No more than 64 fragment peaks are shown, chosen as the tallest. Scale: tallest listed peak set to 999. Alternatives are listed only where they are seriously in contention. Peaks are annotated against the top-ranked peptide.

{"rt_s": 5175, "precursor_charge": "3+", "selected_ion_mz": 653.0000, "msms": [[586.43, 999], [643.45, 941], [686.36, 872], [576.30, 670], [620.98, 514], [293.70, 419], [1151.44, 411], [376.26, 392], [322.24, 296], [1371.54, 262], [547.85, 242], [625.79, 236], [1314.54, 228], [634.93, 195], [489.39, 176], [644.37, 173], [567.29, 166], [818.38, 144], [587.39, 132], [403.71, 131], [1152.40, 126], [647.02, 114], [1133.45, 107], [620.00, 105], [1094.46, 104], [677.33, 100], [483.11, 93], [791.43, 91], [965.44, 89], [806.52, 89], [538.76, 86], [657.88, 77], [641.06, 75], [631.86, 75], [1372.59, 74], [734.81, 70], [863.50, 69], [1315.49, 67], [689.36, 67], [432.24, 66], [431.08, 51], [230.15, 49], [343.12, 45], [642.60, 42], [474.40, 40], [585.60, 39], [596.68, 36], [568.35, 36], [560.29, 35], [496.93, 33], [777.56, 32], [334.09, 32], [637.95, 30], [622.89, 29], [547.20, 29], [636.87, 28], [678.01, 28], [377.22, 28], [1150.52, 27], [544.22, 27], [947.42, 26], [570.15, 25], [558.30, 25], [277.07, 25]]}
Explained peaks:
586.43: y3
643.45: y4
686.36: b10(2+)
576.30: b8(2+)
293.70: y3(2+)
1151.44: b8
376.26: y1
322.24: y4(2+)
1371.54: b10
547.85: b7(2+)
625.79: y9-H2O(2+)
1314.54: b9
634.93: y9(2+)
489.39: y2
644.37: y4 M+1
567.29: b8-H2O(2+)
818.38: b5
587.39: y3 M+1
403.71: y5(2+)
1152.40: b8 M+1
647.02: precursor-H2O(3+)
1133.45: b8-H2O
1094.46: b7
677.33: b10-H2O(2+)
483.11: b6(2+)
791.43: b12(2+)
965.44: b6
806.52: y5
538.76: b7-H2O(2+)
657.88: b9(2+)
1372.59: b10 M+1
734.81: b11(2+)
863.50: y6
1315.49: b9 M+1
689.36: b4
432.24: y6(2+)
343.12: b1
560.29: b3
496.93: y7(2+)
377.22: y1 M+1
947.42: b6-H2O
Rank 1: [TMT6plex]-LGC[Carbamidomethyl]EEM[Oxidation]EGYGPLK[TMT6plex] (very strong, 99%)
Mods: a TMT 6/10/11-plex tag on the N-terminus, carbamidomethylation on C3, oxidation on M6 and a TMT 6/10/11-plex tag on K13
Theoretical neutral mass: 1955.9738 Da
Precursor mass error: +2.2 ppm
Backbone bonds with an ion: 11 of 12
Residues whose order the peaks leave open: G2-C3

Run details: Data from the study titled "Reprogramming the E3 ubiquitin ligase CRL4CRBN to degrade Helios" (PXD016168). Organism(s): Homo sapiens. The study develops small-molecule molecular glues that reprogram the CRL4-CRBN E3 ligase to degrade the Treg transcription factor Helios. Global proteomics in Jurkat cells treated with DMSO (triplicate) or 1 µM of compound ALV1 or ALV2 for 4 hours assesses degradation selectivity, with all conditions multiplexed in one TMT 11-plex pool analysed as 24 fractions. Experimental condition: run type: fraction series; strain: Jurkat; material: cells; health: T-cell acute lymphoblastic leukemia cell line; time: 4 hours; tmt channels: vehicle (DMSO) x3, ALV1 1 µM, ALV2 1 µM; fraction: 2. Proteolytic enzyme: trypsin. Recorded with CID fragmentation (instrument: Orbitrap Fusion Lumos). Fragment m/z values are accurate only to about 0.5.